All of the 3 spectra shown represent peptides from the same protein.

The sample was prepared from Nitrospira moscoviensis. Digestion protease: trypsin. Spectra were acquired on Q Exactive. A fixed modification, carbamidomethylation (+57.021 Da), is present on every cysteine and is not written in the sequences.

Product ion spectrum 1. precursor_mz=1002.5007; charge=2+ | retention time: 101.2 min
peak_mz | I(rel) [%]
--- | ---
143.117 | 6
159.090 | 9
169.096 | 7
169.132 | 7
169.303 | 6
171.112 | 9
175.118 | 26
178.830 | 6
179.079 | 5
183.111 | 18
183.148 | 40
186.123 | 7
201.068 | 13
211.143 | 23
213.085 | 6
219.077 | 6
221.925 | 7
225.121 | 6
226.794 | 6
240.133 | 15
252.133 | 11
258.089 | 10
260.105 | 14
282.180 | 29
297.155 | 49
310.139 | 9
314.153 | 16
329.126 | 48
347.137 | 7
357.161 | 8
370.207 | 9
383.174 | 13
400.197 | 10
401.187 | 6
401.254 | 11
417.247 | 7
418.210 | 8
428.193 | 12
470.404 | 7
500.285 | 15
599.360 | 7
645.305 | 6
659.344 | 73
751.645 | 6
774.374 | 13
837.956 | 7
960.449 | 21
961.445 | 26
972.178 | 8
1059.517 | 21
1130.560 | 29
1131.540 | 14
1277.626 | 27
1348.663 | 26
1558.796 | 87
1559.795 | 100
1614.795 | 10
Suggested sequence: AGMSVPIAFAVWDGANIER
How sure: 0.99
Peaks accounted for: 143.117 = int AV-CO | 159.090 = imm W | 171.112 = int AV | 175.118 = y1 | 183.148 = int PI-CO | 201.068 = int MS-H2O | 211.143 = int PI | 219.077 = int MS | 260.105 = b3 | 282.180 = int PIA | 329.126 = b4-H2O | 347.137 = b4 | 417.247 = y3 | 428.193 = b5-H2O | 500.285 = int PIAFA | 659.344 = y6 | 774.374 = y7 | 960.449 = y8 | 1059.517 = y9 | 1130.560 = y10 | 1277.626 = y11 | 1348.663 = y12 | 1558.796 = y14 | 1559.795 = y14+i

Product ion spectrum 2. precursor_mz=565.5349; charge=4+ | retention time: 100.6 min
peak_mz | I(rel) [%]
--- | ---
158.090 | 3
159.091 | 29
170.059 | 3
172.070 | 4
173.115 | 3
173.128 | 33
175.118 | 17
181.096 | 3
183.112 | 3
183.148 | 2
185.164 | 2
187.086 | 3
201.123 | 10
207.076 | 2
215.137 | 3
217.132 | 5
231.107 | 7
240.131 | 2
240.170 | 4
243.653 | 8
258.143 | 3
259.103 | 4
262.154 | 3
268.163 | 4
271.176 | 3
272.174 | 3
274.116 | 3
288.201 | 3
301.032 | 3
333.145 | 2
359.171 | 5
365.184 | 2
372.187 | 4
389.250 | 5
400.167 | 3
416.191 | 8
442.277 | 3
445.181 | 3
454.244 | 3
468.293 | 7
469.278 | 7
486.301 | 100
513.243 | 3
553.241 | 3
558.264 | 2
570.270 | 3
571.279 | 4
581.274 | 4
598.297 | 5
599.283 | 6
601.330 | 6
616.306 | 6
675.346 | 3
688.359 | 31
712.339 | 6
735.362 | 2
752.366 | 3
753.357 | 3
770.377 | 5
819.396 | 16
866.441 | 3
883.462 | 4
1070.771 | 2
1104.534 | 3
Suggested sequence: SLGPFNPGIWSGNIMSDPTLR
How sure: 0.99
Peaks accounted for: 158.090 = y1-NH3 | 159.091 = imm W | 172.070 = int GN | 173.128 = a2 | 175.118 = y1 | 183.112 = b2-H2O | 201.123 = b2 | 215.137 = int TL | 240.131 = b3-H2O | 243.653 = y4^2 | 258.143 = b3 | 259.103 = int SGN | 268.163 = int LGP | 271.176 = y2-NH3 | 274.116 = int WS | 288.201 = y2 | 359.171 = int PFN | 372.187 = int SGNI | 389.250 = y3 | 416.191 = int GPFN | 445.181 = int WSGN | 454.244 = int PGIW | 468.293 = y4-H2O | 469.278 = y4-NH3 | 486.301 = y4 | 513.243 = int PFNPG | 598.297 = b6-H2O | 599.283 = b6-NH3 | 601.330 = y5 | 616.306 = b6 | 688.359 = y6 | 752.366 = b8-H2O | 753.357 = b8-NH3 | 770.377 = b8 | 819.396 = y7 | 866.441 = b9-NH3 | 883.462 = b9

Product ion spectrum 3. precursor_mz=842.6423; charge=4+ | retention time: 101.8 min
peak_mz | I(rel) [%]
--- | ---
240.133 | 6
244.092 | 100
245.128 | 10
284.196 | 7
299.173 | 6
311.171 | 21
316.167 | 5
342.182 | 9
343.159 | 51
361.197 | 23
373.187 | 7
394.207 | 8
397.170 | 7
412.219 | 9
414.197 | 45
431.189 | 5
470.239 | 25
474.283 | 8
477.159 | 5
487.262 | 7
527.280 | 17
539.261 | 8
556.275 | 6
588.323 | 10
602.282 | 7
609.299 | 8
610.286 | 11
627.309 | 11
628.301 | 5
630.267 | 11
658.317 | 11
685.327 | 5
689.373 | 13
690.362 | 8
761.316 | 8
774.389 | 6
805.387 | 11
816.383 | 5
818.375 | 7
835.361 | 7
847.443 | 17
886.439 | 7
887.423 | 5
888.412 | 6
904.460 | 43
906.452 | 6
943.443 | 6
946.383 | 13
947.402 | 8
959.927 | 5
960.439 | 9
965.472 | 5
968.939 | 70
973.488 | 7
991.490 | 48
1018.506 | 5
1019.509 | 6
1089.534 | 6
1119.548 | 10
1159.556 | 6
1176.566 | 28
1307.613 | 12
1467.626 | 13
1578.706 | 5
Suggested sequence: DQVAIMFPVNTSGAPPFQCMGQSGGTTNIWR
How sure: 0.99
Peaks accounted for: 244.092 = b2 | 245.128 = int IM | 284.196 = int VAI | 299.173 = int QVA | 311.171 = int PVN | 316.167 = int AIM | 342.182 = int PPF | 343.159 = b3 | 361.197 = y2 | 373.187 = int PFQ | 397.170 = b4-NH3 | 412.219 = int PVNT | 414.197 = b4 | 470.239 = int PPFQ | 474.283 = y3 | 477.159 = int QCMG | 527.280 = b5 | 588.323 = y4 | 630.267 = int PPFQC | 658.317 = b6 | 689.373 = y5 | 805.387 = b7 | 847.443 = y7 | 904.460 = y8 | 959.927 = y17-H2O^2 | 968.939 = y17^2 | 973.488 = y9-H2O | 991.490 = y9 | 1119.548 = y10 | 1159.556 = y11-NH3 | 1176.566 = y11 | 1307.613 = y12 | 1467.626 = y13

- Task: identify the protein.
  Putative Nitrite oxidoreductase, membrane subunit (NITMOv2_3624, A0A0K2GGE5).

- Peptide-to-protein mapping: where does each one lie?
  DQVAIMFPVNTSGAPPFQCMGQSGGTTNIWR (121-151), SLGPFNPGIWSGNIMSDPTLR (199-219), AGMSVPIAFAVWDGANIER (284-302).

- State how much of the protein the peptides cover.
  71 of 316 residues covered (22%).